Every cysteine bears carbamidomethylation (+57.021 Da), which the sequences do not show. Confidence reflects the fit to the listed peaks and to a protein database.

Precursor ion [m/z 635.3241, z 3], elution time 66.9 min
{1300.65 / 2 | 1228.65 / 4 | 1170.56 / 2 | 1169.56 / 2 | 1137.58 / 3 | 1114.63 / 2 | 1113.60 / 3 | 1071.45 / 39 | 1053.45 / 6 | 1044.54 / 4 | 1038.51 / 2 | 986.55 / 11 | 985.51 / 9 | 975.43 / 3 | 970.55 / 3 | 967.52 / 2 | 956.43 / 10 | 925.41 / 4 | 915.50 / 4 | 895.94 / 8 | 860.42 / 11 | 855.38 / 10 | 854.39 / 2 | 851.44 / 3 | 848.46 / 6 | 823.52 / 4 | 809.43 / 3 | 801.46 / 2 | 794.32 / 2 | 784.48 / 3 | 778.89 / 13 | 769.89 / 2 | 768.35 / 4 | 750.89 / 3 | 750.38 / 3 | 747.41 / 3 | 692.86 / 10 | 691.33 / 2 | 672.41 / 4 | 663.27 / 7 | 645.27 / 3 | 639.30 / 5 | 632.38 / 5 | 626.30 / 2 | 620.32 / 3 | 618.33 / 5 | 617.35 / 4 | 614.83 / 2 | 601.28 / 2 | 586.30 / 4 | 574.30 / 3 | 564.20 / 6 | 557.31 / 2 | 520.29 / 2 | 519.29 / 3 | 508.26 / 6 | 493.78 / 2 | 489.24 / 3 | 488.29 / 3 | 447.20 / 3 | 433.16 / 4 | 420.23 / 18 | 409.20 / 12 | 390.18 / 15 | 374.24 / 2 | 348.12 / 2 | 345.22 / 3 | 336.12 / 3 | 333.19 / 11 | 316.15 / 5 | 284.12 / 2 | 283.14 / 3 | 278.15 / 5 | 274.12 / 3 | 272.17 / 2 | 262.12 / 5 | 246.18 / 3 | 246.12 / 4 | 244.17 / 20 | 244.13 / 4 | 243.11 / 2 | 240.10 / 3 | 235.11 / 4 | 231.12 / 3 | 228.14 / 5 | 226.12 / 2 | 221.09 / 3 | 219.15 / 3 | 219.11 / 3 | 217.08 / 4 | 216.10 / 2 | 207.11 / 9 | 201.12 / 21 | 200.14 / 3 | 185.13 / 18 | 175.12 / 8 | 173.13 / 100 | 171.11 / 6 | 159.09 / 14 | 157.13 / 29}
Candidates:
  IAYGDGVDKHTDLVSWK: 99%
Modifications: none; Molecular formula: C86H130N22O27; Monoisotopic mass: 1902.9476 Da; Explained intensity: 28%; Bond coverage: 14 of 16; From protein: Low molecular mass lipoprotein PBMHP-12 (P09335); Location: 137-153; Observed mass: 1902.950 Da; Order not shown by the fragments: G6-V7, W16-K17
Fragment matches: 157.13 a2, 159.09 imm(W), 185.13 b2, 333.19 y2, 336.12 internal YGD, 420.23 y3, 519.29 y4, 557.31 y9²⁺, 614.83 y10²⁺, 632.38 y5, 692.86 y12²⁺, 747.41 y6, 750.38 y13²⁺, 769.89 y14-H2O²⁺, 778.89 y14²⁺, 848.46 y7, 860.42 y15²⁺, 895.94 y16²⁺, 967.52 y8-H2O, 985.51 y8, 1038.51 b10-H2O, 1113.60 y9, 1228.65 y10
Likely co-fragmented peptide: TVDTSEMVMMK (2+), giving 201.12 b2, 278.15 y2, 316.15 b3, 409.20 y3, 508.26 y4, 639.30 y5, 768.35 y6, 855.38 y7, 956.43 y8, 1071.45 y9

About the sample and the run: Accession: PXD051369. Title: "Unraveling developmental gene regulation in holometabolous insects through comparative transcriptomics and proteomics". This sample is of Bombyx mori origin. Sample conditions: material: whole animal; time: pupa, day 3 post-pupation; stage: pupa. The proteins had been digested by trypsin. The measurements used Orbitrap Exploris 480 as the mass spectrometer and HCD for fragmentation.